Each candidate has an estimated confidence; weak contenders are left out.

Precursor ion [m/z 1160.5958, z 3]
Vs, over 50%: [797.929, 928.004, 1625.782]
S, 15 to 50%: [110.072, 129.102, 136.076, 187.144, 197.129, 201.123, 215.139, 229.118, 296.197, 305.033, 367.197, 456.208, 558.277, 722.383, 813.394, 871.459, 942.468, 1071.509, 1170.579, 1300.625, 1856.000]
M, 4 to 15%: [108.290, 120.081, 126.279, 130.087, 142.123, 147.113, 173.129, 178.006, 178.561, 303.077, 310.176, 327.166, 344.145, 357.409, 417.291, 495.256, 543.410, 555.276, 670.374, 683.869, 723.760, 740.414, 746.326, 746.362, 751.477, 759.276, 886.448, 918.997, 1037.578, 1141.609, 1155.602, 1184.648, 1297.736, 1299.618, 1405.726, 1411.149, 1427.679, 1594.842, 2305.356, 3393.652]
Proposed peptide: ITVEDLGKPIHYIDFLPTQEVEGYNIQGYK (99%)
Cleavages seen: 17 of 29
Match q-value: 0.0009
Protein match: SPbeta prophage-derived uncharacterized membrane protein YomJ (yomJ, O31975)
Taxon: Bacillus subtilis
Neutral mass: 3478.766 Da
Order not shown by the fragments: I1-T2, V3-D5, L6-Y12, P17-T18, G23-Y24, N25-I26
Marked peaks: Imm-H 110.07, Imm-F 120.08, y1-H2O 129.10, y1-NH3 130.09, Imm-Y 136.08, y1 147.11, internal TV-CO 173.13, a2 187.14, b2-H2O 197.13, internal TV 201.12, b2 215.14, internal VE 229.12, b3-H2O 296.20, y2 310.18, internal PTQ 327.17, internal VED 344.15, y3 367.20, internal PTQE 456.21, y4 495.26, internal PTQEV 555.28, b5 558.28, b12++ 683.87, y6 722.38, b13++ 740.41, b14++ 797.93, y14++ 813.39, b15++ 871.46, b16-H2O++ 919.00, b16++ 928.00, y8 942.47, y9 1071.51, b20++ 1155.60, y10 1170.58, y11 1299.62, y11 isotope 1300.63, y12 1427.68, b14 1594.84, y14 1625.78

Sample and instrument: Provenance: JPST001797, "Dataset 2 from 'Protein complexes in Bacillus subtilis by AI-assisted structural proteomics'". This one is from Bacillus subtilis subsp. subtilis str. 168. Experimental condition: strain: 168; material: cell debris (insoluble fraction); treatment: in-cell crosslinking with DSSO; fraction: SCX 7, SEC 7. Proteolytic enzyme: trypsin. Acquired on Q Exactive HF.